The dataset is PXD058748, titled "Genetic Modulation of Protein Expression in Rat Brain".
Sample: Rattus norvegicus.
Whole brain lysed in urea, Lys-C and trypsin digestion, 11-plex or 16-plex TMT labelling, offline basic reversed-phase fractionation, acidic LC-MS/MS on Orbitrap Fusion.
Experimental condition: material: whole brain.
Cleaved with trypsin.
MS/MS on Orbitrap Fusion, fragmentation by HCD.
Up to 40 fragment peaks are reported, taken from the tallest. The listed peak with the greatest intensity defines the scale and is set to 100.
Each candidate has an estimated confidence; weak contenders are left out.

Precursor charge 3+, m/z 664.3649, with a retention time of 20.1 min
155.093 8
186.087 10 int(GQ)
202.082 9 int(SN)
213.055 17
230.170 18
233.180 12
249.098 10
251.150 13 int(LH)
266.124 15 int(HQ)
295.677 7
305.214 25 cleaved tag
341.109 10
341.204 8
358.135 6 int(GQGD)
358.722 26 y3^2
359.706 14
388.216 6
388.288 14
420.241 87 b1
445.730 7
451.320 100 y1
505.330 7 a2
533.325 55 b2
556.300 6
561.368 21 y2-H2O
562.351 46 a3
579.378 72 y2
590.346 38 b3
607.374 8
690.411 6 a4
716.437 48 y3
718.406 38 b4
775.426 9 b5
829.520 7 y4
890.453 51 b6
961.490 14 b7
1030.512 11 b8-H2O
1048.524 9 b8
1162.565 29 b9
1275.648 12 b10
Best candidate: (+304.21)-DIGQGDASNLHQK(+304.21) (confidence 99%)
Calculated monoisotopic mass: 1990.0729 Da | Mass error: -0.0 ppm | Share of listed intensity explained: 84% | Backbone bonds with an ion: 12 of 12 | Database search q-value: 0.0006 | Source protein: Large neutral amino acids transporter small subunit 1 (Slc7a5, Q63016) | Protein's organism: Rattus norvegicus | Observed mass: 1990.073 Da | Order not shown by the fragments: none